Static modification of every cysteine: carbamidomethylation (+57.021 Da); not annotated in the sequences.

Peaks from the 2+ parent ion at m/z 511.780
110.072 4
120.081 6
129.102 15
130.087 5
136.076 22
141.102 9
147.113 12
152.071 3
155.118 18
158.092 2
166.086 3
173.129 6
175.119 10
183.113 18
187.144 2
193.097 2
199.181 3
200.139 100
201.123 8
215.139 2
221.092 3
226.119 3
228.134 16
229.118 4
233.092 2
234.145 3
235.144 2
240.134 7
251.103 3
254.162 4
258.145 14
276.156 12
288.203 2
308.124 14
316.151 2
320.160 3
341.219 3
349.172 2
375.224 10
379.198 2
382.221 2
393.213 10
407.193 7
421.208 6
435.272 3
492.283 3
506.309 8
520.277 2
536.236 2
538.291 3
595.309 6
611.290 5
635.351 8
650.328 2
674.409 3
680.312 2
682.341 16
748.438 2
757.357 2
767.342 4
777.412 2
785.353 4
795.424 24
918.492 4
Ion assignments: y1-H2O (129.102); y1-NH3 (130.087); Imm-Y (136.076); y1 (147.113); int. LS-CO (173.129); int. LS-H2O (183.113); int. GY-CO (193.097); a2 (200.139); int. LS (201.123); int. GY (221.092); b2 (228.134); int. VE (229.118); y2-H2O (258.145); y2 (276.156); int. SGY (308.124); int. GYV (320.160); b3 (341.219); y3 (375.224); int. SGYV (407.193); int. LSGY (421.208); y4-H2O (520.277); y4 (538.291); y5 (595.309); y6 (682.341); y7-H2O (777.412); y7 (795.424)
Likeliest peptide: NILSGYVEK
Certainty: 99%
Close rivals: none in contention
Calculated monoisotopic mass: 1021.5444 Da; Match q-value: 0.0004; Residues the ladder does not order: N1-I2

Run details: Species listed for the study: Spodoptera frugiperda and Trichoplusia ni. Recorded for this sample: strain: Sf21; material: cells; extract: tryptic peptides, high pH reversed-phase prefractionated; method: MaxQuant Andromeda peak list, HCD FTMS. Proteolysis: trypsin. The peak lists were processed by MaxQuant, which moves fragments of known charge to their 1+ m/z.